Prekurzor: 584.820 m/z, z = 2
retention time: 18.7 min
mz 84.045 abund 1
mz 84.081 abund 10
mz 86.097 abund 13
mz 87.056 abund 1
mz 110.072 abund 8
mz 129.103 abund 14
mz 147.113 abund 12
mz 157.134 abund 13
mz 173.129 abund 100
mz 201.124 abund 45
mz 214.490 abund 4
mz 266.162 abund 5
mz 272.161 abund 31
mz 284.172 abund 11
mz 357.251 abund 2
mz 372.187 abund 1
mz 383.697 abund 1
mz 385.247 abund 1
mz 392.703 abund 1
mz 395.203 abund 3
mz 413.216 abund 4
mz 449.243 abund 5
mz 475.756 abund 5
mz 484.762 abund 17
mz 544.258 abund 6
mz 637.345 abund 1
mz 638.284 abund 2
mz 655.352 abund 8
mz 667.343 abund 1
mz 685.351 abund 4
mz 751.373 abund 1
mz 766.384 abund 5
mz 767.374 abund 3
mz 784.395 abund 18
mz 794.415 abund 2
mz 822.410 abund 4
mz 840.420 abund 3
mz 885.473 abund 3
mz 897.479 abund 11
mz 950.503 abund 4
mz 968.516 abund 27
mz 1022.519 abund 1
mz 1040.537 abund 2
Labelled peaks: {"147.113": "y1", "284.172": "y2", "413.216": "y3", "655.352": "y5", "784.395": "y6", "392.703": "y6^2", "897.479": "y7", "449.243": "y7^2", "968.516": "y8", "484.762": "y8^2", "201.124": "b2", "272.161": "b3", "385.247": "b4", "885.473": "b8", "1022.519": "b9", "129.103": "y1-18", "266.162": "y2-18", "395.203": "y3-18", "637.345": "y5-18", "766.384": "y6-18", "767.374": "y6-17", "383.697": "y6-18^2", "950.503": "y8-18", "475.756": "y8-18^2", "173.129": "a2", "357.251": "a4", "372.187": "ENK internal", "84.045": "imm E-18", "84.081": "imm K-17", "86.097": "imm L/I", "87.056": "imm N", "110.072": "imm H"}
Likeliest peptide: SIAIENKEHK 99%
PTMs: none | Chemical formula: C50H85N15O17 | Matched intensity: 90% | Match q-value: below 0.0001 | Source protein: Zinc finger protein 281 (Znf281, Q99LI5) | Residues: 407-416 | Species: Mus musculus | Observed mass: 1167.625 Da | Stretches of unproven order: S1-I2, N6-K7

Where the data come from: The sample derives from Mus musculus. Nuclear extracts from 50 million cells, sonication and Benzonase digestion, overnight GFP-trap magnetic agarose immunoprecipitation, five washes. For digestion, trypsin was used. The peptide ions were fragmented by HCD; the mass spectrometer was Q Exactive HF-X.